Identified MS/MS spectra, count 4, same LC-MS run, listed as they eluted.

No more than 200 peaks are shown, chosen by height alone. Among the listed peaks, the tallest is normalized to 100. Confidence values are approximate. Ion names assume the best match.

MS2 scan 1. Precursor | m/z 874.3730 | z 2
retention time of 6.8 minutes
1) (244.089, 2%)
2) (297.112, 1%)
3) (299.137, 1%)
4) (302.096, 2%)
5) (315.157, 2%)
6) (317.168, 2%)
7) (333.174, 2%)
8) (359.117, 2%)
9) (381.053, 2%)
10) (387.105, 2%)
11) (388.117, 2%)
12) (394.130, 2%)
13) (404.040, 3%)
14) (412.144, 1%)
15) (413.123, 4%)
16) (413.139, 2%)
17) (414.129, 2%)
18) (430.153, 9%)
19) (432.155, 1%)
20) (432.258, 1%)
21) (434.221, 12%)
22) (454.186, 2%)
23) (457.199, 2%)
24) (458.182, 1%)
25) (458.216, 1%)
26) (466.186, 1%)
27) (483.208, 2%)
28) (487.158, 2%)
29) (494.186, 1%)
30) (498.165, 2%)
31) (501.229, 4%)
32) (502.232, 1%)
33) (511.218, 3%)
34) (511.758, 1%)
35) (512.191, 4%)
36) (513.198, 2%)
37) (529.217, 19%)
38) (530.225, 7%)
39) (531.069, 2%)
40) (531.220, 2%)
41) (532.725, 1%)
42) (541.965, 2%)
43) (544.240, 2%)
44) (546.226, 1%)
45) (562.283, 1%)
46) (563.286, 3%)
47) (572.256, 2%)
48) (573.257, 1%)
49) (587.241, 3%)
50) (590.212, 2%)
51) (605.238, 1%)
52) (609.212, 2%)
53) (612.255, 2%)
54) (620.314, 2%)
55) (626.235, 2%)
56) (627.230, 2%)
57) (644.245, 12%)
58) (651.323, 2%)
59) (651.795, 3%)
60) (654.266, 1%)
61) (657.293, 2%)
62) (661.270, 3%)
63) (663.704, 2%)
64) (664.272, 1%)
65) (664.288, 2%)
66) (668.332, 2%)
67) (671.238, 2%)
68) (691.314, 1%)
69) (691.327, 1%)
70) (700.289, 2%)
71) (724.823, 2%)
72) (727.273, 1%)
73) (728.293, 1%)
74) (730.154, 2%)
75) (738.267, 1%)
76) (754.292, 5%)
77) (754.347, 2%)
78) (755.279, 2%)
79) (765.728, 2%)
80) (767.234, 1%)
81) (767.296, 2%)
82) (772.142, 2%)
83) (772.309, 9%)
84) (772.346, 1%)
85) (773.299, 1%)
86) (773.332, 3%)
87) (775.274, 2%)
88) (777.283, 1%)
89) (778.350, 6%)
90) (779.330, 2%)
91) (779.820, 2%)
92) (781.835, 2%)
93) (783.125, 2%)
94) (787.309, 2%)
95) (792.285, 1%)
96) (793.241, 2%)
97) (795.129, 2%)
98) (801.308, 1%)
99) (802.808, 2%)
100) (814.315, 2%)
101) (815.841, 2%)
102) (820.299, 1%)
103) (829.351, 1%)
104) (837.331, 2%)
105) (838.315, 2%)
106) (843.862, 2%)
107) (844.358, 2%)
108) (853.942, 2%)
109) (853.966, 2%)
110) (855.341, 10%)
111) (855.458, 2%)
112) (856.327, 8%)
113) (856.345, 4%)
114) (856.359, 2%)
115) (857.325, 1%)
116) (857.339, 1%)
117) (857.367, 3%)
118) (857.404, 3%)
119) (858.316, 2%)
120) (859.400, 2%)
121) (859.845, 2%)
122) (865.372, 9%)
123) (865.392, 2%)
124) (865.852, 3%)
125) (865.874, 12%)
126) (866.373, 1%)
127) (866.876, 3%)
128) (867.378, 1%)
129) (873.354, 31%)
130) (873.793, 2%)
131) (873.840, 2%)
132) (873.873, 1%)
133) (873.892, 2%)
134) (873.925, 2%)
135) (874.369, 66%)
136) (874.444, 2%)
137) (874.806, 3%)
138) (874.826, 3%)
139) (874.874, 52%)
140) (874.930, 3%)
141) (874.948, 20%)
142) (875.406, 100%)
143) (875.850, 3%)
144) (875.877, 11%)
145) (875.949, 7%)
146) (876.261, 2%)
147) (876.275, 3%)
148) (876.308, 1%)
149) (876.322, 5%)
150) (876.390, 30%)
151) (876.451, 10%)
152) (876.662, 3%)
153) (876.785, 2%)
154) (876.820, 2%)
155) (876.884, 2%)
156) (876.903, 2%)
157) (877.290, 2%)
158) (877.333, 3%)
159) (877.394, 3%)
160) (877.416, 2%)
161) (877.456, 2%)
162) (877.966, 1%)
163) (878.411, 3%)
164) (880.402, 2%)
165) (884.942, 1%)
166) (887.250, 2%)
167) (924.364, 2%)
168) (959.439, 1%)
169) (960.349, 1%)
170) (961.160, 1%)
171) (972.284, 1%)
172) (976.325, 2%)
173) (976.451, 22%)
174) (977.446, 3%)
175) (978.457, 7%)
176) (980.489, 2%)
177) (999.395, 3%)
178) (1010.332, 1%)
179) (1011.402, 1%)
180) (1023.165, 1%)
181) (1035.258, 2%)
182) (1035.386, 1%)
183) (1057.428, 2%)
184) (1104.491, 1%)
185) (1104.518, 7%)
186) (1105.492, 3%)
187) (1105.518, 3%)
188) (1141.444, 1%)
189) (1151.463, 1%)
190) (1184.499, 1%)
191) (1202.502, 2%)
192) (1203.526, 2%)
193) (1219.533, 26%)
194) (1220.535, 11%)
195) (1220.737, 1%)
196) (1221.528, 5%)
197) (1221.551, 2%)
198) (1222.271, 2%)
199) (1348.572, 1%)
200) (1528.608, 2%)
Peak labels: y3 +EGK 333.174; y4 +T 434.221; y5 +Q 562.283; y6 +E 691.314; y7 +S 778.350; y9 +TP 976.451; y10 +Q 1104.518; y11 +D 1219.533; b3 +ADD 302.096; b4 +Q 430.153; b5 +V 529.217; b6 +D 644.245; b7 +Q 772.309; b10 +TPS 1057.428; y8-H2O 857.404; y10-NH3(2+) 544.240; y11-NH3 1202.502; y14-H2O(2+) 772.346; b4-H2O 412.144; b4-NH3 413.123; b5-NH3 512.191; b6-H2O 626.235; b7-H2O 754.292; b7-NH3 755.279; b8-H2O 855.341; b8-NH3 856.327; a5 501.229; precursor-H2O(2+) 865.372; precursor-NH3(2+) 865.874; int. DQ 244.089; int. DDQ 359.117; int. DDQV 458.182; b4-NH3+i 414.129; a5+i 502.232; b5-NH3+i 513.198; b5+i 530.225; b8-H2O+i 856.345; b8-NH3+i 857.325; precursor-NH3(2+)+i 866.373; y9+i 977.446; y10+i 1105.518; y11+i 1220.535; y11+2i 1221.528
Call: ADDQVDQTPSEQTEGK
Posterior probability: 0.99
Modifications: none
Calculated monoisotopic mass: 1746.7544 Da
Precursor mass error: -13.1 ppm
Cleavages seen: 10 of 15

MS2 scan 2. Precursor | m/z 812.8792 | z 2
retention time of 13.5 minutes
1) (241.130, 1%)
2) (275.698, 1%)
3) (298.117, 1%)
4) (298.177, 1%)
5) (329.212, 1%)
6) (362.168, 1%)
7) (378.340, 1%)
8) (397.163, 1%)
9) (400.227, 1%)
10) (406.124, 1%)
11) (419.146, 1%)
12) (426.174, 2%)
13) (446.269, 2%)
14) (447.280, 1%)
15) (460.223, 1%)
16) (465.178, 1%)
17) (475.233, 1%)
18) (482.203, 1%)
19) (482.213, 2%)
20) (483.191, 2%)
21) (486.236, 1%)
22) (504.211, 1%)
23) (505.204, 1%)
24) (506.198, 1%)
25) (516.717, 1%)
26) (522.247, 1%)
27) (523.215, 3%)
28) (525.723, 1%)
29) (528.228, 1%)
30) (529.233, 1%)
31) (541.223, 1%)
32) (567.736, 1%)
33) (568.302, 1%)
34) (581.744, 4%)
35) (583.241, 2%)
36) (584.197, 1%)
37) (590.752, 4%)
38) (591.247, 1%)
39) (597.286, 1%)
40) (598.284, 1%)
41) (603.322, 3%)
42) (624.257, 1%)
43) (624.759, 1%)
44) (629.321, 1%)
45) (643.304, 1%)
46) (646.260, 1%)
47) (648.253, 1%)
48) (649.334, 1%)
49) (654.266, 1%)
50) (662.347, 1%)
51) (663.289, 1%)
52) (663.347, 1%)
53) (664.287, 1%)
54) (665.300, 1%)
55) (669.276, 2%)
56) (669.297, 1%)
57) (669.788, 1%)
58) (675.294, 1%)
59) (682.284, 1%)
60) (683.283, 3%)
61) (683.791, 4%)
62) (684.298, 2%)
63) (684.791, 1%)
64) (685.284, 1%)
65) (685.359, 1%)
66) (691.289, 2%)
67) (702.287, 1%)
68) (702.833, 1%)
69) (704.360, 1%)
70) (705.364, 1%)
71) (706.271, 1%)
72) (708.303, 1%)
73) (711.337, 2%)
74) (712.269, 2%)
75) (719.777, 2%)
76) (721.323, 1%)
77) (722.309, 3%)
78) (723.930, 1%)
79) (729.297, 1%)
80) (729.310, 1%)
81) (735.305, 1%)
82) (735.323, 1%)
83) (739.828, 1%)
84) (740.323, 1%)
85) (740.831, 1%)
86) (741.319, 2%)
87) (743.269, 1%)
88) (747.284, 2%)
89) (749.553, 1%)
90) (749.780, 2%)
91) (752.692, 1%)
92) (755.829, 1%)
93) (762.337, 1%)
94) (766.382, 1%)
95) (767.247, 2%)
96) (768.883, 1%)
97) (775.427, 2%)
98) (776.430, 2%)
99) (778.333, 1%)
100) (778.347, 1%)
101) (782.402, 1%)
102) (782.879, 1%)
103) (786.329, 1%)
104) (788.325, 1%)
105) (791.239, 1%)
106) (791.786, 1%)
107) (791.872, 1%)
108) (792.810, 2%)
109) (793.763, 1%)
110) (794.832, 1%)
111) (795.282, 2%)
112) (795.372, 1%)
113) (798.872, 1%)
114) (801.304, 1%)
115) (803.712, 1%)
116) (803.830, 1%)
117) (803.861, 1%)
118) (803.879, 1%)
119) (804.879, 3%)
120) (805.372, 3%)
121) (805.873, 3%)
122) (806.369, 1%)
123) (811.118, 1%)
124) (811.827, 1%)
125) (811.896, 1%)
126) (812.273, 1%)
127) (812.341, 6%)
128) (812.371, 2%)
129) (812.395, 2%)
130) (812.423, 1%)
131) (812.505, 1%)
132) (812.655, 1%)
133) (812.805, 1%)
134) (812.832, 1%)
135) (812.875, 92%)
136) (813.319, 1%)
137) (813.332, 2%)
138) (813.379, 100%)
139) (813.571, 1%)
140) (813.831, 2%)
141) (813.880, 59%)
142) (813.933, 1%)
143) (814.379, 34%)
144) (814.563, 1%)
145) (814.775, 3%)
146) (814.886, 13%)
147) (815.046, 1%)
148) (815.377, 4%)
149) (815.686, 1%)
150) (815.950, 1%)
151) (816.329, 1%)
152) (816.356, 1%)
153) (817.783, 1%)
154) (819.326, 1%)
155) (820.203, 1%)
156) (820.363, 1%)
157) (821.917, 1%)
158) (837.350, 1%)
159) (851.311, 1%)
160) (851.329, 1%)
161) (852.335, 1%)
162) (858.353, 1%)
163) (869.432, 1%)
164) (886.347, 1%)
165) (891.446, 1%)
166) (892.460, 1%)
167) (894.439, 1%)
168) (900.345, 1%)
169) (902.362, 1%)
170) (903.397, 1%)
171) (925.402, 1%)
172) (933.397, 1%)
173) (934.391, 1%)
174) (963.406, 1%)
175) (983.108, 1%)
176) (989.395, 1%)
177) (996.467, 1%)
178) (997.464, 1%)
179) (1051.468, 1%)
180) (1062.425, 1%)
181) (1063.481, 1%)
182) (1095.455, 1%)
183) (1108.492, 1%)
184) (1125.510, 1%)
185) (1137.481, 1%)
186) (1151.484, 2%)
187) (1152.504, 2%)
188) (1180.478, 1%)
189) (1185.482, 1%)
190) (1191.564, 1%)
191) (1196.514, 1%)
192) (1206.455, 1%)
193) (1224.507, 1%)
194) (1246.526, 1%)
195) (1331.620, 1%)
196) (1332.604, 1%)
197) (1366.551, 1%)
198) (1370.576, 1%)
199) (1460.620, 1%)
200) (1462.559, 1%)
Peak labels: y3 +WLK 446.269; y5 +SE 662.347; y6 +L 775.427; y11 1331.620; b4 541.223; b6 +GH 735.323; b8 +DL 963.406; b8(2+) 482.213; b9(2+) +S 525.723; b11(2+) +EW 683.283; b12(2+) +L 739.828; b4-H2O 523.215; b9-H2O(2+) 516.717; b10-NH3(2+) 581.744; b12-H2O 1460.620; precursor-H2O(2+) 803.879; precursor(2+) 812.875; y6+i 776.430; precursor(2+)+i 813.379; precursor(2+)+2i 813.880; precursor(2+)+3i 814.379
Call: RHC[Carbamidomethyl]SGHDLSEWLK
Posterior probability: 0.95
Modifications: carbamidomethylation on C3
Calculated monoisotopic mass: 1623.7576 Da
Precursor mass error: -8.5 ppm
Cleavages seen: 9 of 12

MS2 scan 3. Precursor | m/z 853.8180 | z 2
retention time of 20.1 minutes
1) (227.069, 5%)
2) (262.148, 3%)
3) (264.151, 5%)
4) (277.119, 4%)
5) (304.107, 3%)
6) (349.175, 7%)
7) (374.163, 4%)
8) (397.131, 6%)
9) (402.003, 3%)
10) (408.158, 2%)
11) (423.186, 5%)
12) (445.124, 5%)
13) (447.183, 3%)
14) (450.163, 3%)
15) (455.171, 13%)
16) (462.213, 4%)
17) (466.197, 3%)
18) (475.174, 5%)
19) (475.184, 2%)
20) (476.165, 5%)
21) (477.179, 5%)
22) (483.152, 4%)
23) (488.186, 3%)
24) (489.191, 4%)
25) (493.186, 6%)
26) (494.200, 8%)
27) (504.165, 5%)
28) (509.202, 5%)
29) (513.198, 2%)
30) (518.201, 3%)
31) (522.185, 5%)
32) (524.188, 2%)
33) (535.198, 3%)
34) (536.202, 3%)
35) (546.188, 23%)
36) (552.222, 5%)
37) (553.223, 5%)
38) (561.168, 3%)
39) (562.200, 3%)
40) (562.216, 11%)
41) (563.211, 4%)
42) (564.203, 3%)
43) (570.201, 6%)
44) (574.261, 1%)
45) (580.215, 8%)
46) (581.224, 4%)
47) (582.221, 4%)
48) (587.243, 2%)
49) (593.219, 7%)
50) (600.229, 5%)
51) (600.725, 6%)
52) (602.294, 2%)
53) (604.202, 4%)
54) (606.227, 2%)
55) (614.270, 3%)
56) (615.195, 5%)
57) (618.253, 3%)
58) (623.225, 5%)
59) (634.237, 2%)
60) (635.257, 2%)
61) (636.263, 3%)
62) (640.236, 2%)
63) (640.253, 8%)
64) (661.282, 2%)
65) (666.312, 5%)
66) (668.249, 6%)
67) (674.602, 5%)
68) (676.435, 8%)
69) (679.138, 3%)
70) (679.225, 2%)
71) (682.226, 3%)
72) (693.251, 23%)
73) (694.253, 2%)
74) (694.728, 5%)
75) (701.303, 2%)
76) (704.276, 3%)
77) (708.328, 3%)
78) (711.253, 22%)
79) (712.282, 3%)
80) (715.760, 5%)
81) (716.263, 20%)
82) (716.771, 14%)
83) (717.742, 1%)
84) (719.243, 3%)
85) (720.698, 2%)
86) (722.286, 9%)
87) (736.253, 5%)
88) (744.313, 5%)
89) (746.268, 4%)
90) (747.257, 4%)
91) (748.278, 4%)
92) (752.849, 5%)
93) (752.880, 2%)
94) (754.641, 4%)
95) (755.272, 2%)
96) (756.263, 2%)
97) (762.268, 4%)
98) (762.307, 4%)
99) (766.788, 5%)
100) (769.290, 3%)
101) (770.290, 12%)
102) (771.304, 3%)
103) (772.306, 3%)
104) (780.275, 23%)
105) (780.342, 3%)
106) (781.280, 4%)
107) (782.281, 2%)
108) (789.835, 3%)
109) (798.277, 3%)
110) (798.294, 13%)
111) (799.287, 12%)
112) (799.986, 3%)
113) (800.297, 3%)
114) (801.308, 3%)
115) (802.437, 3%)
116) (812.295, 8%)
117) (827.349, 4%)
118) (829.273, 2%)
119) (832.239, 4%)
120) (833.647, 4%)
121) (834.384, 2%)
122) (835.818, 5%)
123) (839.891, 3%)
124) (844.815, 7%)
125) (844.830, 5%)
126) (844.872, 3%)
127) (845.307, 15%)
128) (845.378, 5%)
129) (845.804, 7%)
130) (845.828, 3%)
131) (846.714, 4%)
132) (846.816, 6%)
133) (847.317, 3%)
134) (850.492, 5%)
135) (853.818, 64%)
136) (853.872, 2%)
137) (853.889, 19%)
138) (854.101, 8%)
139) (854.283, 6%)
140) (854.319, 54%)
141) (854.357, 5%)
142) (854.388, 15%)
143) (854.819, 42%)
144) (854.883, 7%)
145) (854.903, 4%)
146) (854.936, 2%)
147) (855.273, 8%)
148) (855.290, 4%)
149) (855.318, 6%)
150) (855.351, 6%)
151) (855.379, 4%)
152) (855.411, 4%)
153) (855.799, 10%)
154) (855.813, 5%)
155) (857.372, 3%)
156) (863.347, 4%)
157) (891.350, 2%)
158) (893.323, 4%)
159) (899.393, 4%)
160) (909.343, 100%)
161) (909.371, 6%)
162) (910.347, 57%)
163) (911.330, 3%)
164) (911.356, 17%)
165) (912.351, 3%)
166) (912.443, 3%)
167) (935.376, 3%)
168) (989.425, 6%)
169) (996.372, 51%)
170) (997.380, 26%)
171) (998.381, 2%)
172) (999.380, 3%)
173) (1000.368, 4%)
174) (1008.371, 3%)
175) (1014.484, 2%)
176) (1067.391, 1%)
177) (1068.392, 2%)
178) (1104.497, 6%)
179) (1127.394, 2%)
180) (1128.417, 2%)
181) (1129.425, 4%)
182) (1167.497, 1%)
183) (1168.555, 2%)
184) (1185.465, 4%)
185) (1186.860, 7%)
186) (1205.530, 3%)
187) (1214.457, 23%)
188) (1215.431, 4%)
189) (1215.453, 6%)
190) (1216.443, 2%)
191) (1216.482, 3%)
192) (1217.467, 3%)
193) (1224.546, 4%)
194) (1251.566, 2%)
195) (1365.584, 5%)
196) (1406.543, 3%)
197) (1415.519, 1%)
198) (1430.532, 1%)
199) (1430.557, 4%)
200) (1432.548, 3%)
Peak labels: y2 +SR 262.148; y3 +S 349.175; y4 +C[Carbamidomethyl] 509.202; y5 +M 640.253; y6 +D 755.272; y7 +G 812.295; y8 +P 909.343; y8(2+) 455.171; y9 +S 996.372; y10 +M 1127.394; y10(2+) 564.203; y11 +S 1214.457; y13 +SE 1430.557; y13(2+) 715.760; b2 +FE 277.119; b4 +SE 493.186; b5 +S 580.215; b6 +M 711.253; b7 +S 798.294; b10 +PGD 1067.391; y5-NH3 623.225; y8-H2O 891.350; b4-H2O 475.174; b5-H2O 562.216; b6-H2O 693.251; b7-H2O 780.275; a5 552.222; a7 770.290; precursor-H2O(2+) 844.815; precursor-NH3(2+) 845.307; precursor(2+) 853.818; b6-H2O+i 694.253; b7-H2O+i 781.280; b7-H2O+2i 782.281; precursor-NH3(2+)+i 845.804; y8+i 910.347; y8+2i 911.356; y8+3i 912.351; y9+i 997.380; y9+2i 998.381; y11+i 1215.453
Call: FESESMSPGDMC[Carbamidomethyl]SSR
Posterior probability: 0.99
Modifications: carbamidomethylation on C12
Calculated monoisotopic mass: 1705.6382 Da
Precursor mass error: -9.8 ppm
Cleavages seen: 11 of 14

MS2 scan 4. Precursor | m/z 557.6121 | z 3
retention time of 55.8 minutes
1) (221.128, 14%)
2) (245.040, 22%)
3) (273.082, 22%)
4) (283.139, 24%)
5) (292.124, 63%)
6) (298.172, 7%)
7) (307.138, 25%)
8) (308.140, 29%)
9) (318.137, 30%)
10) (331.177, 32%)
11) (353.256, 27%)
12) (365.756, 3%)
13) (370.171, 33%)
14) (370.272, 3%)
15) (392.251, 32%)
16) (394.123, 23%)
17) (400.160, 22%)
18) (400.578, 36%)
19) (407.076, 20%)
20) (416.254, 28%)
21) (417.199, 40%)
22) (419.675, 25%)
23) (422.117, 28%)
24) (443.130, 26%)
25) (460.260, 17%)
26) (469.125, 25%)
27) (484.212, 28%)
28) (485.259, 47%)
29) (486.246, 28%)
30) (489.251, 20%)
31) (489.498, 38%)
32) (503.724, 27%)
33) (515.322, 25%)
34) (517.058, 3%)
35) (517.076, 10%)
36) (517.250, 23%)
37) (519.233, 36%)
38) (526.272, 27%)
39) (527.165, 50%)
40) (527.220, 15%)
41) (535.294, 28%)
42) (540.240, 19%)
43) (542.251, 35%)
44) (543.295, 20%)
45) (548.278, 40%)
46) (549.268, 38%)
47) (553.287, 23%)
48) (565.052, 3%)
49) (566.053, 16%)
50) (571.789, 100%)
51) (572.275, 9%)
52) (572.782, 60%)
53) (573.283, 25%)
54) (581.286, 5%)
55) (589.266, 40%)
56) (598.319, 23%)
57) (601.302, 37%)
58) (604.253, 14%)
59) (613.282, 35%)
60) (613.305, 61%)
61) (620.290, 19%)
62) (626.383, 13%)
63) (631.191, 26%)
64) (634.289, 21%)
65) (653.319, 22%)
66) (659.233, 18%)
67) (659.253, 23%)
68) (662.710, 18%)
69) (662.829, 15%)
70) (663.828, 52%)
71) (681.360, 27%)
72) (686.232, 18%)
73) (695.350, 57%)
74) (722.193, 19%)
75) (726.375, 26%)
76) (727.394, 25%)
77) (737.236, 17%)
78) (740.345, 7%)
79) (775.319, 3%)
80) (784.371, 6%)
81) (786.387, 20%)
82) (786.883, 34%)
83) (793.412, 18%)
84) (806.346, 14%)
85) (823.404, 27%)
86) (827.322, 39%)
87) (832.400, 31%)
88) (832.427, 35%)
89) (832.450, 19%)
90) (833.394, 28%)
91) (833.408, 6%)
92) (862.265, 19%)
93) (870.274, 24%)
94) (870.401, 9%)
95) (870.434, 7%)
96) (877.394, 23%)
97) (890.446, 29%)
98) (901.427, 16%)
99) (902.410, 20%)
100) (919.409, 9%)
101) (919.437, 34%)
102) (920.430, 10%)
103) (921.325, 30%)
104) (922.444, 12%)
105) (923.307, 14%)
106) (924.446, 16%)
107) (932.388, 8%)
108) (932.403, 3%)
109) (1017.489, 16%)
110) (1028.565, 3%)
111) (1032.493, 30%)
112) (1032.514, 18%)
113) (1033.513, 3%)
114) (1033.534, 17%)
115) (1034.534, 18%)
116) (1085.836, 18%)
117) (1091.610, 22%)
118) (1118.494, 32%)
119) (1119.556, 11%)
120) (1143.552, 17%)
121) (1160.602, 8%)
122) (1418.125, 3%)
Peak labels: y2 +C[Carbamidomethyl]K 307.138; y4 +LQ 548.278; y5 +F 695.350; y6 +H 832.400; y7 +S 919.437; y8 +L 1032.514; y12(2+) 786.387; y7-H2O 901.427; y7-NH3 902.410; y9-NH3 1143.552; y9-H2O(2+) 571.789; y9-NH3(2+) 572.275; y10-H2O(2+) 653.319; y12(2+)+i 786.883; y8+i 1033.513
Call: VTFYQLSHFLQC[Carbamidomethyl]K
Posterior probability: 0.99
Modifications: carbamidomethylation on C12
Calculated monoisotopic mass: 1669.8286 Da
Precursor mass error: -8.5 ppm
Cleavages seen: 7 of 12

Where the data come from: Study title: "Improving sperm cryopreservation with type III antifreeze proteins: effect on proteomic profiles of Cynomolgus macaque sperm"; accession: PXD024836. Conditions of this sample: organism: Macaca fascicularis; material: sperm. The digesting enzyme was trypsin. Mass spectrometer: timsTOF Pro.